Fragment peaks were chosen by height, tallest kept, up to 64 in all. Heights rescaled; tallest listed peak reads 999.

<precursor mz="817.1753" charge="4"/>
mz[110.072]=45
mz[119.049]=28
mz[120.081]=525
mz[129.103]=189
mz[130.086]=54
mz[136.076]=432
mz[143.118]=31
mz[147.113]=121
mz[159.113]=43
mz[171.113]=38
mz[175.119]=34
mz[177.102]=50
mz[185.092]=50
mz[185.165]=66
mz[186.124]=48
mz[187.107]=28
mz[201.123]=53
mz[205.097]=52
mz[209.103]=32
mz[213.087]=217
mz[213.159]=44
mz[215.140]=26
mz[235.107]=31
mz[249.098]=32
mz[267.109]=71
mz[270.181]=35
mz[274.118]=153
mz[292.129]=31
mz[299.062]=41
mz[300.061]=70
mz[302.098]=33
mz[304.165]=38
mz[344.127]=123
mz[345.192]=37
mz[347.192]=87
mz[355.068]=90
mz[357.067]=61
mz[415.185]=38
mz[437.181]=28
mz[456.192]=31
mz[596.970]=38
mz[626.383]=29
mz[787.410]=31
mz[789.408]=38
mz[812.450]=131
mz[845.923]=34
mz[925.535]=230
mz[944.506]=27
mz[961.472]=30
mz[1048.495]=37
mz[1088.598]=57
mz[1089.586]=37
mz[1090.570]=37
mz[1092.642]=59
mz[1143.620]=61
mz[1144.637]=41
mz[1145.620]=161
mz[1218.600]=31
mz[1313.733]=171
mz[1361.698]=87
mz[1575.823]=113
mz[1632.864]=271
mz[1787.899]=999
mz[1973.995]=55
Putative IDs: {"KVGLIDADIYGFSVPDMMGITVRPTIEGE[Methyl]K": "doubtful"}
Interpreted peaks: F immonium = 120.081, y1-H2O = 129.103, y1-NH3 = 130.086, Y immonium = 136.076, internal-GL-CO = 143.118, y1 = 147.113, internal-SV-CO = 159.113, internal-GL = 171.113, internal-GF-CO = 177.102, internal-PD-CO = 185.092, internal-SV = 187.107, internal-TV = 201.123, internal-GF = 205.097, internal-PD = 213.087, internal-IT = 215.140, internal-FS = 235.107, internal-VGL = 270.181, internal-GFS-H2O = 274.118, internal-GFS = 292.129, internal-DAD = 302.098, internal-PDM = 344.127, y3 = 347.192, b6 = 626.383, y7 = 787.410, b8 = 812.450, b16++ = 845.923, b9 = 925.535, b10 = 1088.598, y10 = 1143.620, b11 = 1145.620, y22-H2O++ = 1218.600, y12 = 1313.733, b13-H2O = 1361.698, b15 = 1575.823, y16 = 1787.899, y18 = 1973.995

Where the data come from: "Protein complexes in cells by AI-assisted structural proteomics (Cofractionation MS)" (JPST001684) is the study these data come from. Sample from Bacillus subtilis subsp. subtilis str. 168. Experimental condition: strain: 168. For digestion, trypsin was used. Measurements were performed with Q Exactive as the instrument.